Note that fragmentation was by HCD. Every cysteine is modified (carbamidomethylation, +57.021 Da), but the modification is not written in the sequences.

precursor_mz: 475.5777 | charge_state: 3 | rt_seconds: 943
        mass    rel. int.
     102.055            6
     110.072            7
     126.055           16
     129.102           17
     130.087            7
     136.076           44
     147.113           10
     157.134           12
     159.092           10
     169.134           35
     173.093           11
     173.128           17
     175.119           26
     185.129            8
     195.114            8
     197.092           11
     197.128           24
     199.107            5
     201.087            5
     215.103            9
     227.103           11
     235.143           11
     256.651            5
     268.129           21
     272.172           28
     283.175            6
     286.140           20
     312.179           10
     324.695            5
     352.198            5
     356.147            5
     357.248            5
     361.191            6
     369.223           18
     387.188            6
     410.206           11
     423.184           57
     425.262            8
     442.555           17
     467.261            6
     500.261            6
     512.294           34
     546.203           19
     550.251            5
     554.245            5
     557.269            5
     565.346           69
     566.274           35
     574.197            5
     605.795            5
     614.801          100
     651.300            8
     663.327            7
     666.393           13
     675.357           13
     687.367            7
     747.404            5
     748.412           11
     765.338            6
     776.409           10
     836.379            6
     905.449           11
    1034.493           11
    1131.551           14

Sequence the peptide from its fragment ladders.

The uncharged mass of the precursor at m/z 475.5777 (3+) is 1423.711 Da.

y ions read from the C-terminal end; the starting point is water plus a proton (19.018):
y1 175.119: +156.101 = R
y2 312.179: +137.060 = H
y3 425.262: +113.083 = L/I
y4 512.294: +87.032 = S
y5 675.357: +163.063 = Y
y6 776.409: +101.052 = T
y7 905.449: +129.040 = E
y8 1034.493: +129.044 = E
y9 1131.551: +97.058 = P
From the last y ion to the intact peptide (MH+): 293.17 = a gap that could be H + R

Partial sequence: [gap 293.17]PEETYSLHR. I and L are not distinguished.

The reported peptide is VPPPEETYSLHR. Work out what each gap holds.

- VPP: calculated 293.174, observed 293.17
Whole peptide: calculated 1423.710 Da, measured 1423.711.

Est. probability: 99%
Matched peaks: 614.801 = y10++ | 136.076 = immonium Y | 169.134 = a2 | 566.274 = y9++ | 512.294 = y4 | 175.119 = y1 | 197.128 = b2 | 442.555 = y11+++ | 1131.551 = y9 | 675.357 = y5 | 905.449 = y7 | 410.206 = y10+++ | 227.103 = internal-PE | 1034.493 = y8 | 776.409 = y6 | 312.179 = y2 | 425.262 = y3 | 651.300 = internal-PPPEET | 195.114 = internal-PP | 663.327 = y11++ | 110.072 = immonium H | 102.055 = immonium E | 199.107 = internal-PE-CO | 550.251 = internal-PPPEE | 256.651 = y4++ | 605.795 = y10-H2O++ | 557.269 = y9-H2O++ | 554.245 = internal-PPEET | 356.147 = internal-PEE